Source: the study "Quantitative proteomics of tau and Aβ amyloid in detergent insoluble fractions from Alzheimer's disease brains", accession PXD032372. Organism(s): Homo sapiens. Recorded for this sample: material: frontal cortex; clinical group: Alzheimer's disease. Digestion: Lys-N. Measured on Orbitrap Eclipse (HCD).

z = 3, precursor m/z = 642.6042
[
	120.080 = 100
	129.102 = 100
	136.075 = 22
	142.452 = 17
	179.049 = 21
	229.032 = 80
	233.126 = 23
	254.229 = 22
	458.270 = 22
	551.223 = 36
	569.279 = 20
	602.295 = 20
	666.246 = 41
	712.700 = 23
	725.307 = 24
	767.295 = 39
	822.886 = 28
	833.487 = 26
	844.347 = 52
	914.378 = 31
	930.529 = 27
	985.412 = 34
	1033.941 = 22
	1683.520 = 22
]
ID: KYEEM[Oxidation]FPAFTDSREC[Carbamidomethyl]
Estimated probability: 99%
Could also be: none found
PTMs: oxidation on M5 and carbamidomethylation on C15
Theoretical neutral mass: 1924.7972 Da
Mass error: -3.3 ppm
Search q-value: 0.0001
Protein's organism: Homo sapiens
Precursor neutral mass: 1924.791 Da
Assignments:
[
	120.080 = 100 imm F
	129.102 = 100 ?
	136.075 = 22 imm Y
	142.452 = 17 ?
	179.049 = 21 y1
	229.032 = 80 ?
	233.126 = 23 ?
	254.229 = 22 ?
	458.270 = 22 ?
	551.223 = 36 y4
	569.279 = 20 ?
	602.295 = 20 ?
	666.246 = 41 y5
	712.700 = 23 ?
	725.307 = 24 ?
	767.295 = 39 y6
	822.886 = 28 ?
	833.487 = 26 ?
	844.347 = 52 b6
	914.378 = 31 y7
	930.529 = 27 ?
	985.412 = 34 y8
	1033.941 = 22 ?
	1683.520 = 22 ?
]